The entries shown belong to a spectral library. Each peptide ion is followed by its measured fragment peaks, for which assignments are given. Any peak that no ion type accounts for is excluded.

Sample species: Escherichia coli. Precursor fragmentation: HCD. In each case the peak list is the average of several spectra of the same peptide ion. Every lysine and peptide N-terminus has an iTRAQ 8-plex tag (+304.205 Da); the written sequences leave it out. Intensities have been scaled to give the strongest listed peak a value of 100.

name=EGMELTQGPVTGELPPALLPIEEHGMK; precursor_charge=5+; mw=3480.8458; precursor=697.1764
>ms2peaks
(101.072 32) (imm Q)
(102.056 57) (imm E)
(104.054 27) (imm M)
(110.072 56) (imm H)
(141.103 36) (internal PA-CO)
(155.082 30) (internal GP)
(169.098 58) (internal PA)
(169.134 58) (internal PV-CO)
(197.130 33) (internal PV)
(266.151 34) (internal PPA)
(282.182 72) (internal PAL)
(379.235 32) (internal LPPA)
(434.254 43) (b1)
(451.317 75) (y1)
(491.276 39) (b2)
(492.325 32) (internal PPALL)
(579.326 52) (y13³⁺)
(579.665 71) (y13³⁺ 13C)
(622.318 46) (b3)
(622.836 100) (y8²⁺)
(639.380 43) (y3)
(679.375 30) (y9²⁺)
(751.359 92) (b4)
(819.964 33) (y12²⁺)
(864.440 59) (b5)
(868.493 64) (y13²⁺)
(1093.553 27) (b7)
(1150.579 31) (b8)
(1244.664 59) (y8)
//
Probability: 99%

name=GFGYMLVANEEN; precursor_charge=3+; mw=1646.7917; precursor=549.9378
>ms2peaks
(102.056 27) (imm E)
(104.054 48) (imm M)
(133.061 86) (y1)
(136.076 100) (imm Y)
(186.088 16) (internal AN)
(244.094 35) (y2-H2O)
(259.094 29) (internal EE)
(305.212 15) (intact tag)
(362.233 30) (b1)
(509.299 20) (b2)
(566.325 51) (b3)
(701.392 18) (a4)
(729.388 58) (b4)
(860.428 43) (b5)
(973.514 18) (b6)
//
Probability: 99%